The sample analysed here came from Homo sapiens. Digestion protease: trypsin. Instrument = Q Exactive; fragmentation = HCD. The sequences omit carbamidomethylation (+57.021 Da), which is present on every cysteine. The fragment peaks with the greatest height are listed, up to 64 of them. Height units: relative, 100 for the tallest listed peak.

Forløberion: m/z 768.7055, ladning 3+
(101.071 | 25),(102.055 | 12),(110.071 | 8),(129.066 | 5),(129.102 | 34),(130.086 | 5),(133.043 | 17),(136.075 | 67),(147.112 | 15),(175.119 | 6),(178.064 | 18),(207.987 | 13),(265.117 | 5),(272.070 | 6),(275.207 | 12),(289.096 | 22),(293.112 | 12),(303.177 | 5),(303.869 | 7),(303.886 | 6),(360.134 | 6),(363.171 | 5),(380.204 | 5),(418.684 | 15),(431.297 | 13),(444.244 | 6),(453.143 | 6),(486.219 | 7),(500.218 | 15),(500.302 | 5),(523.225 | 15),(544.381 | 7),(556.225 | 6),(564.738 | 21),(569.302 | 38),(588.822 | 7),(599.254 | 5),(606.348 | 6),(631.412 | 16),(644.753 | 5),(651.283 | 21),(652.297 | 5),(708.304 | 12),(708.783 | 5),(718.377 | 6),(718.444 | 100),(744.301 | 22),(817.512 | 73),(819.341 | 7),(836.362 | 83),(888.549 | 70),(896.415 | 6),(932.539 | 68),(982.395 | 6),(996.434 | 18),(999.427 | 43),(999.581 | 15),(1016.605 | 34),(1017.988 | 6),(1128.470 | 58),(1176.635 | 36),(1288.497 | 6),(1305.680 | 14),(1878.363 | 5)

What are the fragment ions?
147.112 is y1; 275.207 is y2; 431.297 is y4; 544.381 is y5; 631.412 is y6; 718.444 is y7; 817.512 is y8; 888.549 is y9; 1016.605 is y10; 1176.635 is y11; 588.822 is y11^2; 1305.680 is y12; 523.225 is b5; 651.283 is b6; 708.304 is b7; 836.362 is b8; 418.684 is b8^2; 999.427 is b9; 500.218 is b9^2; 1128.470 is b10; 564.738 is b10^2; 1288.497 is b11; 644.753 is b11^2; 708.783 is b12^2; 744.301 is b13^2; 129.102 is y1-18; 130.086 is y1-17; 999.581 is y10-17; 819.341 is b8-17; 982.395 is b9-17; 556.225 is b10-17^2; 265.117 is internal YE-28; 289.096 is internal CQ; 293.112 is internal YE; 360.134 is internal CQA; 453.143 is internal YEC; 101.071 is imm(Q); 102.055 is imm(E); 110.071 is imm(H); 133.043 is imm(C(cam)); 136.075 is imm(Y)

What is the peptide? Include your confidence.
1. AAQHDQGQYECQAVSSLGVKK, near certain

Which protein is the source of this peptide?
Probable oxidoreductase PXDNL (PXDNL, A1KZ92), residues 478 to 498.

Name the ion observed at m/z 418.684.
Identity of m/z 418.684: b8^2 - the first 8 residues (AAQHDQGQ), charge 2+.

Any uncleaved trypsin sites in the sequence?
Cleavage was missed after K20, for a total of 1.